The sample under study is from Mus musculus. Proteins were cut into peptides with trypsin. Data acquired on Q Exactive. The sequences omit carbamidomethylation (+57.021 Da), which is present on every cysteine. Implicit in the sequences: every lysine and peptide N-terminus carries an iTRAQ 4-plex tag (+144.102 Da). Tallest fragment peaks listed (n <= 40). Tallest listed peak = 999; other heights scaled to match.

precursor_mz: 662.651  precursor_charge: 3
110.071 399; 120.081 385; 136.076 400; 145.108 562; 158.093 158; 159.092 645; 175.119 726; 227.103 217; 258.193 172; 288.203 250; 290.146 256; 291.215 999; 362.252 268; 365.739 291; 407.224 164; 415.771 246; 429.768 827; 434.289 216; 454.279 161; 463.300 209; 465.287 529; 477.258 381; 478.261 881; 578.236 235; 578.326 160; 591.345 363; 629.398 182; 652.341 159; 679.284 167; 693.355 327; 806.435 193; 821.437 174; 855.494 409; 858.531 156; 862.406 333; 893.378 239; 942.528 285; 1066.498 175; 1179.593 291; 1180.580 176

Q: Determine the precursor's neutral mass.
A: In daltons, 1984.931, from (m/z − 1.00728) × 3.

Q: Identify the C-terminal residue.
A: Lysine [K].

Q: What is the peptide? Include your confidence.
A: SACDTVDTWLDDTAK
How sure: very high

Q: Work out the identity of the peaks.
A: intact tag = 145.108; W immonium = 159.092; y1 = 291.215; y2 = 362.252; y3 = 463.300; b4 = 578.236; y4 = 578.326; b5 = 679.284; y5 = 693.355; y6 = 806.435; b7 = 893.378

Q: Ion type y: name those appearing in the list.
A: y1, y2, y3, y4, y5 and y6.